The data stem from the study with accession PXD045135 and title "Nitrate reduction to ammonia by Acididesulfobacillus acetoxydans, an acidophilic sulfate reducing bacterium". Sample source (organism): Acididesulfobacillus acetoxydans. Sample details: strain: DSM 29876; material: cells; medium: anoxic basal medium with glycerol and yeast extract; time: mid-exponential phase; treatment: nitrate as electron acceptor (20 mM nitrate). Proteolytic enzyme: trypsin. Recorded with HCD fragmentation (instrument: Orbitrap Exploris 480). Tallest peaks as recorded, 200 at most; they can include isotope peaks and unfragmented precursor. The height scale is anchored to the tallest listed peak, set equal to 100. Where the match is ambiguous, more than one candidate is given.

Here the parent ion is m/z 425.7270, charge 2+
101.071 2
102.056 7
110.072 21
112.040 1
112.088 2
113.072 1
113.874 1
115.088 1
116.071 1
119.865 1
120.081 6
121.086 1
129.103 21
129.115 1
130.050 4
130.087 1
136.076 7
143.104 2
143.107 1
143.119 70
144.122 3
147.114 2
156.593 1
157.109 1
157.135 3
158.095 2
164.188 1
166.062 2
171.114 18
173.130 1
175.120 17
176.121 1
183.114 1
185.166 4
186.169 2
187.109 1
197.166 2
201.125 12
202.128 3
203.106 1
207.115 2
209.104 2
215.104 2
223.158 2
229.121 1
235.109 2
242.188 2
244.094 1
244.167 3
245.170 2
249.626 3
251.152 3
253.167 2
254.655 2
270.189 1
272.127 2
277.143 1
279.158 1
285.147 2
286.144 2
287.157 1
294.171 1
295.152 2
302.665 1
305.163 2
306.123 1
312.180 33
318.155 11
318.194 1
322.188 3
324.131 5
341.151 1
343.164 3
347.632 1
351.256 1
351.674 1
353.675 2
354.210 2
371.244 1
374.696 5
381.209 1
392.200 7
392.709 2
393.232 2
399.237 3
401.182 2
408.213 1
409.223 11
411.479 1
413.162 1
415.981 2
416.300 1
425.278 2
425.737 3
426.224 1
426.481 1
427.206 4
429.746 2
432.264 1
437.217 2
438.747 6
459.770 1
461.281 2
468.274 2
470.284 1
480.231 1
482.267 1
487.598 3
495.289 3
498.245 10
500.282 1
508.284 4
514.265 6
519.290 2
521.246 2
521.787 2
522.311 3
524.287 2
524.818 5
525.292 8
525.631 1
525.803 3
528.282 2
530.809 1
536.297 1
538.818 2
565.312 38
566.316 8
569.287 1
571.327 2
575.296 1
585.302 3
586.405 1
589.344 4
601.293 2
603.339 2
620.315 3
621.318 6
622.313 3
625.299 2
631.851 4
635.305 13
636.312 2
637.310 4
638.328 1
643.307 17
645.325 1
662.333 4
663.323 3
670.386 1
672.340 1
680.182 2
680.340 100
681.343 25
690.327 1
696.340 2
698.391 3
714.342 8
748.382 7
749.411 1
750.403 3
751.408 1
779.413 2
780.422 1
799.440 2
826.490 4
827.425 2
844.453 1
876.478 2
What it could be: {"AVDGVSFR": "99%"}
PTMs: none
Elemental formula: C37H59N11O12
Precursor error: +5.8 ppm
Matched intensity: 45%
Bonds covered: 7 of 7
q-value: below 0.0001
Species: Acididesulfobacillus acetoxydans
Residues the ladder does not order: none
Peak labels:
y1 +R 175.120
y2 +F 322.188
y3 +S 409.223
y4 +V 508.284
y5 +G 565.312
y6 +D 680.340
y7 +V 779.413
b2 +AV 171.114
b3 +D 286.144
b4 +G 343.164
y1-H2O 157.109
y1-NH3 158.095
y2-NH3 305.163
y3-NH3 392.200
y6-H2O 662.333
y6-NH3 663.323
y7-H2O^2+ 381.209
a2 143.119
int VS 187.109
int SF-CO 207.115
int VD 215.104
int SF 235.109
int VDG 272.127
immonium R-NH3 112.088
immonium F 120.081
immonium R 129.115
immonium F iso1 121.086
a2 iso1 144.122
y5 iso1 566.316
y6 iso1 681.343
y7 iso1 780.422